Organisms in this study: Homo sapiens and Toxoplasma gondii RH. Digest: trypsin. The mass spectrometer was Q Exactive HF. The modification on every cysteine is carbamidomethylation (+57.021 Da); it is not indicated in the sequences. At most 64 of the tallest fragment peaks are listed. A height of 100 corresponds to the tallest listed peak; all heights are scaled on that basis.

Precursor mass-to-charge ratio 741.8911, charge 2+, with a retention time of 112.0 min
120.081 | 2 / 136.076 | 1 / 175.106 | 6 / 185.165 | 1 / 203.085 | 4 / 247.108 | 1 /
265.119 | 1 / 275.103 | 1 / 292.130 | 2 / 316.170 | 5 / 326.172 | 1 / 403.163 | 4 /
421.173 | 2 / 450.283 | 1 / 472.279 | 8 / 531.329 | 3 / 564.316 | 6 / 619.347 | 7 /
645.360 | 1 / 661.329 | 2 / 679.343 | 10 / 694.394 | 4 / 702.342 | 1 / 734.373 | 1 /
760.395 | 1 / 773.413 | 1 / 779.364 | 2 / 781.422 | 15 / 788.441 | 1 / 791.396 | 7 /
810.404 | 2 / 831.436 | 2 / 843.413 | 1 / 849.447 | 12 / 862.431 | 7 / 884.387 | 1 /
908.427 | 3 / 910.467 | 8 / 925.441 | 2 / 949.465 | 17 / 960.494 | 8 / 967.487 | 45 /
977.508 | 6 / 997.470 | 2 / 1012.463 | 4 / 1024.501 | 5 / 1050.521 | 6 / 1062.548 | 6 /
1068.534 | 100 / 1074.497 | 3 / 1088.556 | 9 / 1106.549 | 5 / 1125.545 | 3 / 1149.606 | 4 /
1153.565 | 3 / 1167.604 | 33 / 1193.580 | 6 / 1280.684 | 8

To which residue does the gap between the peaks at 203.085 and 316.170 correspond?
The peaks are 113.085 apart, matching leucine or isoleucine (L/I) with residue mass 113.084.

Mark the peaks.
y5 (531.33), y6 (694.39), y7 (781.42), y8 (910.47), y9 (967.49), y10 (1068.53), y11 (1167.60), y12 (1280.68), b2 (203.09), b3 (316.17), y10-H2O (1050.52), immonium Y (136.08)

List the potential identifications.
AMLVTGESYAALTR
Confidence in the match: probable
Not ruled out: -
Likely also present: EYQISAGDFPEVK (2+), giving b3 (421.17), y4 (472.28), y5 (619.35), y6 (734.37), y7 (791.40), y8 (862.43), y9 (949.47), y10 (1062.55)